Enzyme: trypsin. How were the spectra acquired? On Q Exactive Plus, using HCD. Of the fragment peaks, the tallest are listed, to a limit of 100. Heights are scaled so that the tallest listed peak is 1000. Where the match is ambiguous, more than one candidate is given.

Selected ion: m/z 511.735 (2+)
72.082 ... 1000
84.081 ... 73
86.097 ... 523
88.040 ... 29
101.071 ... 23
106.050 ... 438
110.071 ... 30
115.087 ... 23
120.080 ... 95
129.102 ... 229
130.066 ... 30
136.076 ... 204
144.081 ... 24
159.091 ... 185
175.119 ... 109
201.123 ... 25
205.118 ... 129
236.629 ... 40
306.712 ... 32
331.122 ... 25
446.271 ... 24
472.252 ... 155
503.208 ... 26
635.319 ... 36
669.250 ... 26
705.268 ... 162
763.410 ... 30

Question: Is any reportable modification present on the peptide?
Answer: The answer is no.

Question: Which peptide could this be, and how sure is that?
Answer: AGDSTASDIVS, 99%

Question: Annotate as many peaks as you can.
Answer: 72.082 = imm V, 86.097 = imm L/I, 88.040 = y1-H2O, 101.071 = a2, 106.050 = y1, 205.118 = y2, 331.122 = b4, 503.208 = b6, 705.268 = b8

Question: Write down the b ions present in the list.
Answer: b4, b6 and b8.

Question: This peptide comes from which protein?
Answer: Sec-independent protein translocase protein TatB (tatB, B8GX56), residues 190 to 200.